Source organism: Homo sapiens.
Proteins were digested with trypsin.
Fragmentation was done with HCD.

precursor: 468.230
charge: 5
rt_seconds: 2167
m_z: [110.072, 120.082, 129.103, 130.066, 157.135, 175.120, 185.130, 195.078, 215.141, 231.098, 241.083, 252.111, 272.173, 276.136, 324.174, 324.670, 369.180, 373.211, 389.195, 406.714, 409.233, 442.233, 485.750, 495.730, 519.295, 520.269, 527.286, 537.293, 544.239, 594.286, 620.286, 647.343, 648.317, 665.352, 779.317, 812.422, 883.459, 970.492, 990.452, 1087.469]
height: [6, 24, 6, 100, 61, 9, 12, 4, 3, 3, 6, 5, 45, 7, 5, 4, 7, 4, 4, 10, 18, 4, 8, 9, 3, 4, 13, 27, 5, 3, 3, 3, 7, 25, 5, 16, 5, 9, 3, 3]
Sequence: AIEEGVNHMWTVSAFQQHPR
Probability: 90%
PTMs: none | Formula: C103H153N31O30S | Calculated monoisotopic mass: 2336.1120 Da | Bond coverage: 9 of 19
Explained peaks:
110.072,Imm-H
120.082,Imm-F
157.135,a_2
175.120,y_1
185.130,b_2
252.111,int(NH)
272.173,y_2
276.136,int(FQ)
324.670,y_5-17^2
406.714,y_6^2
409.233,y_3
442.233,y_7^2
485.750,y_8^2
520.269,y_4-17
537.293,y_4
665.352,y_5
812.422,y_6
883.459,y_7
970.492,y_8